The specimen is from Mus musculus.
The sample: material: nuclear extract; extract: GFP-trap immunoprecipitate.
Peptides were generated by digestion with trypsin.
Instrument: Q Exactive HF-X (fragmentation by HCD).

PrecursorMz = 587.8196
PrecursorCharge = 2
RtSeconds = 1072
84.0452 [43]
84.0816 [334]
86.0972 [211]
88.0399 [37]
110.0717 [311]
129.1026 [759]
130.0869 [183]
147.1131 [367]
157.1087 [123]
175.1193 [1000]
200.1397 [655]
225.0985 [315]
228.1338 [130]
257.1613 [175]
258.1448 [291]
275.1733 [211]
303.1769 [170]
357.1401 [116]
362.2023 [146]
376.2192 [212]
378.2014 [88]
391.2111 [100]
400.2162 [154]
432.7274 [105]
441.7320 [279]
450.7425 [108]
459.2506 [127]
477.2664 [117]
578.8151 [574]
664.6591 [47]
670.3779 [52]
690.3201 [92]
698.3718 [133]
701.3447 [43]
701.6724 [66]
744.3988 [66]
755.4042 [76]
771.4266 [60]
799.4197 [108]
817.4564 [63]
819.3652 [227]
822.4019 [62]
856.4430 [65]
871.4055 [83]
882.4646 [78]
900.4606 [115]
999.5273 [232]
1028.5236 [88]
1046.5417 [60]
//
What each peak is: 147.1131: y(1) +K; 275.1733: y(2) +Q; 376.2192: y(3) +T; 477.2664: y(4) +T; 698.3718: b(6); 799.4197: b(7) +T; 400.2162: b(7)++; 900.4606: b(8) +T; 450.7425: b(8)++; 1028.5236: b(9) +Q; 129.1026: y(1)-H2O; 130.0869: y(1)-NH3; 257.1613: y(2)-H2O; 258.1448: y(2)-NH3; 459.2506: y(4)-H2O; 391.2111: b(7)-H2O++; 882.4646: b(8)-H2O; 441.7320: b(8)-H2O++; 670.3779: a(6); 771.4266: a(7); 578.8151: p-H2O++; 84.0452: immonium Q-NH3; 84.0816: immonium K-NH3; 110.0717: immonium H
First choice: RVFGTHTTQK - strong
PTMs: none
Chemical formula: C51H83N17O15
Calculated mass: 1173.6255 Da
Error: -0.7 ppm
Explained intensity: 54%
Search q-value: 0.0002
Source protein: Kinesin-like protein KIF23 (Kif23, E9Q5G3)
Residues: 77-86
Taxon: Mus musculus
Precursor neutral mass: 1173.625 Da
Order taken from the database: R1-H6